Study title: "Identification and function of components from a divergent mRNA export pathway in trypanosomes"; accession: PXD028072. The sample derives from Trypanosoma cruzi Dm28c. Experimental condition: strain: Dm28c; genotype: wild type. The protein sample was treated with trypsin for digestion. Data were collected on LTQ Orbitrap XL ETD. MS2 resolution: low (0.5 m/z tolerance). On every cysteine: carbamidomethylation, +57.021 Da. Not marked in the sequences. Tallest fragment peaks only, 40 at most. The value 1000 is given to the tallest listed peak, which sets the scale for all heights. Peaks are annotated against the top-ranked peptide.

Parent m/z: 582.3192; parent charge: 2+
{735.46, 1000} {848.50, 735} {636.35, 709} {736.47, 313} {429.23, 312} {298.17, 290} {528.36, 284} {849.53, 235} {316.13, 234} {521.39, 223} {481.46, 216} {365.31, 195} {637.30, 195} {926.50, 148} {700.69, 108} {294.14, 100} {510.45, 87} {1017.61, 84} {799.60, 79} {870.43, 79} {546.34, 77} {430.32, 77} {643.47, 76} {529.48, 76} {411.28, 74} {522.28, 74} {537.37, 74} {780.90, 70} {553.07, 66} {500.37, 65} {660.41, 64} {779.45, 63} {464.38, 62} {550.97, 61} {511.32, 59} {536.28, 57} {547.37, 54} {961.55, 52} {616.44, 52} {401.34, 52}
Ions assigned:
294.14: y2
298.17: b3-H2O
316.13: b3
365.31: y3
401.34: a4
411.28: b4-H2O
429.23: b4
430.32: b4 isotope
464.38: y4
481.46: y9++
500.37: a5
510.45: b5-H2O
521.39: y5
522.28: y5 isotope
528.36: b5
529.48: b5 isotope
636.35: y6
637.30: y6 isotope
643.47: b6
735.46: y7
736.47: y7 isotope
799.60: b8
848.50: y8
849.53: y8 isotope
870.43: b9
961.55: y9
1017.61: b10
Peptide: DSILVDGVAFK
Probability correct: 99%
Modified residues: none | Elemental formula: C53H86N12O17 | Precursor error: +0.4 ppm | Matched intensity: 86% | Bond coverage: 9 of 10 | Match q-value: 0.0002 | Stretches of unproven order: D1-S2